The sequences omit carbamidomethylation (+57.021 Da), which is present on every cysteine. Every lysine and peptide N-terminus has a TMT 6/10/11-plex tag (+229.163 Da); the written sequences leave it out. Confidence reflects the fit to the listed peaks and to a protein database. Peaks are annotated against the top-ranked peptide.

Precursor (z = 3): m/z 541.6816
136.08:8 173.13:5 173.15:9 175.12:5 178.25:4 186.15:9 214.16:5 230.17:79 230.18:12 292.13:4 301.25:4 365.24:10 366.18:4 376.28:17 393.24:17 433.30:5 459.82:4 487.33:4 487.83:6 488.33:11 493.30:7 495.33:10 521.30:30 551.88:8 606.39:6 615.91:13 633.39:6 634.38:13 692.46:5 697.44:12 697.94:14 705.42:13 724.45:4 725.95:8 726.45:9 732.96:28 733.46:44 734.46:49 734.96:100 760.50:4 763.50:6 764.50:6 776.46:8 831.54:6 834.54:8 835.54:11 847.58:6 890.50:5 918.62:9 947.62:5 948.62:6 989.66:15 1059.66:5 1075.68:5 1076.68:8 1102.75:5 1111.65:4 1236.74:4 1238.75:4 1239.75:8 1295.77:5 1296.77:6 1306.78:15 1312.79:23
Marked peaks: y1 = 376.28 | y3 = 847.58 | y4 = 918.62 | y4^2 = 459.82 | y5 = 989.66 | y5^2 = 495.33 | y6 = 1102.75 | y6^2 = 551.88 | y7^2 = 615.91 | b1 = 393.24 | b2 = 521.30 | b3 = 634.38 | b4 = 705.42 | b5 = 776.46 | b6 = 890.50 | a1 = 365.24 | a2 = 493.30 | a3 = 606.39 | immonium Y = 136.08 | intact tag = 230.17
Proposed peptide: YQIAANKK
Match confidence: 99%
Modified residues: only the fixed ones
Monoisotopic mass: 1622.0124 Da
Share of listed intensity explained: 36%
Backbone bonds with an ion: 7 of 7

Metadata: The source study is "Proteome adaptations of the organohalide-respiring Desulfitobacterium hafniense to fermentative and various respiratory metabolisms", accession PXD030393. This sample is of Desulfitobacterium hafniense DCB-2 origin. The sample: strain: DCB-2; material: cells; extract: OFF-Gel peptide fraction; fraction: 12. Digest: trypsin. Acquired on Orbitrap Fusion Lumos with HCD.